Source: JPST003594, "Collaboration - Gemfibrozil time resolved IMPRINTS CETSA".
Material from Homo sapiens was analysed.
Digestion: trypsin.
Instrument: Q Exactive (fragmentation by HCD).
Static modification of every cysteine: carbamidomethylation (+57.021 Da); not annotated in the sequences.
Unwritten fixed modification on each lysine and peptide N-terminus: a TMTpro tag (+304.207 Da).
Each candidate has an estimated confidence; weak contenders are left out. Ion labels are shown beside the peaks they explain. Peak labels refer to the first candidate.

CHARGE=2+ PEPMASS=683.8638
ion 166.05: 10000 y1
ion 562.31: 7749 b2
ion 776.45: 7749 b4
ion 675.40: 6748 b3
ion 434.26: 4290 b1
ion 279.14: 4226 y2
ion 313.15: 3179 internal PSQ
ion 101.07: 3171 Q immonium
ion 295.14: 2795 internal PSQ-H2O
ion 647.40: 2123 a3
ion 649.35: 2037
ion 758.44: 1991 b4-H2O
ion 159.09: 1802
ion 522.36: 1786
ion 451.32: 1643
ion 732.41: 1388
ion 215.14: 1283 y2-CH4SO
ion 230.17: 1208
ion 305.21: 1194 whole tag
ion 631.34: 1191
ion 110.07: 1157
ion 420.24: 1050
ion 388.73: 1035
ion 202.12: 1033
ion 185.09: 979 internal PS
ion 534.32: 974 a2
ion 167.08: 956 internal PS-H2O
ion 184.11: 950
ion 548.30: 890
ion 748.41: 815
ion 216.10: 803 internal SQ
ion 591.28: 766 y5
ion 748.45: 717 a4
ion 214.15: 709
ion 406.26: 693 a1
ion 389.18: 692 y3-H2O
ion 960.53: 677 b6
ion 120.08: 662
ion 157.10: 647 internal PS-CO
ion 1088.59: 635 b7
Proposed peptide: EQLTPSQIM[+15.9949]
Probability: 99%
Monoisotopic mass: 1365.7135 Da
Mass error: -0.3 ppm
Explained intensity: 77%
Protein's organism: Homo sapiens
Order not shown by the fragments: P5-S6